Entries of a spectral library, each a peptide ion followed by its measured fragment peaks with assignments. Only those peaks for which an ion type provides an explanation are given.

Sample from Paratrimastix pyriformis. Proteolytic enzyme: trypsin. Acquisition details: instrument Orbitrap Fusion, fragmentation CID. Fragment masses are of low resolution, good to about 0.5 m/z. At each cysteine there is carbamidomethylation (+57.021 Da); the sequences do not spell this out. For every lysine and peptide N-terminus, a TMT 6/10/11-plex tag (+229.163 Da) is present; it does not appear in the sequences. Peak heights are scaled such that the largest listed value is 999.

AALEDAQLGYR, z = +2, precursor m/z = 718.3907
273.29	55	a1
301.27	120	b1
338.25	14	y2
344.38	46	a2
372.31	147	b2
378.28	54	y3-17
395.31	33	y3
457.31	29	a3
485.36	136	b3
491.41	43	y4-17
508.22	41	y4
509.13	17	y4 iso1
586.38	26	a4
614.36	198	b4
690.33	21	y6-17
707.40	999	y6
708.27	50	y6 iso1
729.42	795	b5
800.44	58	b6
822.50	157	y7
928.53	201	b7
933.58	21	y8-18
951.54	127	y8
1041.67	110	b8
1064.58	115	y9
1065.38	20	y9 iso1
1098.69	73	b9
1135.72	210	y10
1261.80	63	b10
1262.73	12	b10 iso1
Probability correct: 99%

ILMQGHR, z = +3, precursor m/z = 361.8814
104.13	32	Imm-M
156.66	35	y2(2+)
158.19	21	y1-17
175.22	121	y1
185.22	43	y3(2+)
249.29	78	y4(2+)
312.41	99	y2
314.89	91	y5(2+)
343.35	140	b1
356.11	171	precursor-18(3+)
369.27	577	y3
370.27	39	y3 iso1
386.87	27	b5(2+)
455.36	66	b6(2+)
456.38	999	b2
457.46	87	b2 iso1
497.37	443	y4
587.39	370	b3
588.40	38	b3 iso1
715.55	26	b4
Probability correct: 99%

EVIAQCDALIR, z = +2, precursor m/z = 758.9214
271.26	30	y2-17
331.22	107	a1
359.24	339	b1
401.32	22	y3
430.31	94	a2
458.28	398	b2
459.20	17	b2 iso1
472.33	957	y4
473.33	70	y4 iso1
543.35	51	a3
571.37	404	b3
572.52	22	b3 iso1
587.38	45	y5
588.23	15	y5 iso1
642.43	247	b4
643.47	16	b4 iso1
747.38	96	y6
748.56	11	y6 iso1
750.15	291	precursor-18(2+)
770.45	204	b5
771.44	12	b5 iso1
857.64	24	y7-18
875.55	164	y7
930.47	43	b6
946.60	443	y8
1028.49	24	b7-17
1045.71	999	b7
1059.64	381	y9
1060.54	53	y9 iso1
1116.70	174	b8
1158.75	338	y10
1159.67	46	y10 iso1
1229.84	241	b9
1342.84	141	b10
1343.88	21	b10 iso1
Probability correct: 99%

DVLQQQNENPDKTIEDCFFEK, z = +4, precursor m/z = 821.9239
376.30	423	y1
377.29	60	y1 iso1
400.36	65	y4(2+)
444.27	62	b2
505.33	766	y2
506.37	155	y2 iso1
557.30	213	b3
634.30	128	y3-18
652.32	999	y3
653.36	317	y3 iso1
685.38	260	b4
686.46	93	b4 iso1
799.42	429	y4
813.34	253	b5
814.52	51	b5 iso1
934.43	200	b12(2+)
959.45	52	y5
976.06	107	b13-18(2+)
984.92	100	b13(2+) or y12-18(2+)
993.90	233	y12(2+)
1051.35	188	y13(2+)
1055.69	72	b7
1074.57	67	y6
1106.04	145	b15(2+)
1184.66	133	b8
1185.65	114	b8 iso1
1203.65	165	y7
1204.67	108	y7 iso1
1317.60	250	b18(2+)
Probability correct: 99%

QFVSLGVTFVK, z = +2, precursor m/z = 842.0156
330.26	131	a1
358.24	338	b1
376.32	326	y1
377.25	51	y1 iso1
475.31	232	y2
477.34	170	a2
505.29	508	b2
576.36	120	a3
604.35	626	b3
622.34	271	y3
673.29	76	b4-18
691.36	486	b4
692.19	63	b4 iso1
723.43	626	y4
776.46	135	a5
786.52	270	b5-18
787.68	63	b5-18 iso1
804.57	711	b5
822.56	161	y5
833.10	556	precursor-18(2+)
861.43	354	b6
879.51	908	y6
880.69	88	y6 iso1
960.61	481	b7
992.71	304	y7
1043.62	51	b8-18
1061.55	260	b8
1062.46	82	b8 iso1
1079.85	999	y8
1178.87	310	y9
1180.68	53	a9
1307.82	263	b10
1325.90	449	y10
1326.79	70	y10 iso1
Probability correct: 99%

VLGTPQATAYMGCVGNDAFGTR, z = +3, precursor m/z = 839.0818
315.20	102	y3-18
329.24	82	b1
333.26	522	y3
442.29	92	b2
462.36	58	y4-18
480.20	536	y4
499.35	155	b3
551.31	606	y5
552.29	218	y5 iso1
577.34	65	y11(2+)
582.39	55	b4-18
600.37	523	b4
601.44	104	b4 iso1
666.27	244	y6
667.35	83	y6 iso1
682.09	774	b11(2+)
710.68	692	b12(2+)
724.57	206	y13(2+)
780.33	321	y7
790.58	189	b13(2+)
819.36	231	y8-18
820.44	306	y8-17
821.55	191	y8-17 iso1
825.50	145	b6
868.84	153	b15(2+)
896.44	183	b7
897.41	118	b7 iso1
925.65	89	b16(2+)
936.42	235	y9
937.42	148	y9 iso1
983.38	217	b17(2+)
997.60	184	b8
998.62	104	b8 iso1
1018.94	999	b18(2+)
1068.75	487	b9
1069.73	277	b9 iso1
1078.55	108	y10-18
1092.49	914	b19(2+)
1096.52	177	y10
1097.56	126	y10 iso1
1153.59	621	y11
1154.61	368	y11 iso1
1231.80	287	b10
1232.84	275	b10 iso1
1284.72	136	y12
1285.73	96	y12 iso1
1362.87	222	b11
1363.86	170	b11 iso1
1419.86	58	b12
1420.83	55	b12 iso1
1447.72	106	y13
1448.82	105	y13 iso1
Probability correct: 99%